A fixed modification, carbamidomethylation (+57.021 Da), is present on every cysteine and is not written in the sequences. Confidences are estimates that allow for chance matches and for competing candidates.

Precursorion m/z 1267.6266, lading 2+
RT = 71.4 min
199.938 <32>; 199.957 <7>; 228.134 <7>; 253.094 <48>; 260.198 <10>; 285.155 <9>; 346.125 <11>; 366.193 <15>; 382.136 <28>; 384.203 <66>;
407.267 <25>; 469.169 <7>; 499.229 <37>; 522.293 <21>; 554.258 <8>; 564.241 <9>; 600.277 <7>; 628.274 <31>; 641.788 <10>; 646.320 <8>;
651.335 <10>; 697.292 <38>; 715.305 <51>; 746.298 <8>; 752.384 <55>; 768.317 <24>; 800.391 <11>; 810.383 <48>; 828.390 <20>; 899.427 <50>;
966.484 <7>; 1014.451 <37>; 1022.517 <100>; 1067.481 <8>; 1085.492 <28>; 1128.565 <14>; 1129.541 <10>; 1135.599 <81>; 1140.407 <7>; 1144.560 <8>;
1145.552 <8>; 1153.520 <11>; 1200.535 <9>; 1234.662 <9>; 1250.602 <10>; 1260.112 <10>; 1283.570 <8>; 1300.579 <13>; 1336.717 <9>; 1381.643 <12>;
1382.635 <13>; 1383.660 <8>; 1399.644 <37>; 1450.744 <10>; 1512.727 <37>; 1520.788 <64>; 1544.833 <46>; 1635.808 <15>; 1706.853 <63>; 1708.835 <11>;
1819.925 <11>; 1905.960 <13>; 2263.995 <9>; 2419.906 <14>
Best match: FVHDESLADANTVIGNVTEDFIK, 99%
Modified residues: none; Elemental formula: C112H172N28O39; Calculated monoisotopic mass: 2533.2336 Da; Bonds covered: 18 of 22; Source protein: 5'-nucleotidase, C-terminal domain protein (Modular protein) (FUT82_02800, A0A0B7GW18); Residues the ladder does not order: F1-V2, G15-V17, I22-K23
Matched peaks: HD internal 253.094 | y2 260.198 | IGN internal 285.155 | TED internal 346.125 | b3-H2O 366.193 | HDE internal 382.136 | b3 384.203 | y3 407.267 | HDES internal 469.169 | b4 499.229 | y4 522.293 | b11 2+ 600.277 | b5 628.274 | b12-H2O 2+ 641.788 | y5 651.335 | b6-H2O 697.292 | b6 715.305 | y6 752.384 | a7 800.391 | b7-H2O 810.383 | b7 828.390 | b8 899.427 | b9 1014.451 | y9 1022.517 | b10-H2O 1067.481 | b10 1085.492 | y10 1135.599 | y21 2+ 1144.560 | y11 1234.662 | b12-NH3 1283.570 | b12 1300.579 | b13-H2O 1381.643 | b13-NH3 1382.635 | b13 1399.644 | b14 1512.727 | y14 1520.788 | y15 1635.808 | y16 1706.853 | y17 1819.925

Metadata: The sample: organism: Treponema phagedenis; material: cell pellet. Digestion: trypsin. Mass spectrometer: Q Exactive.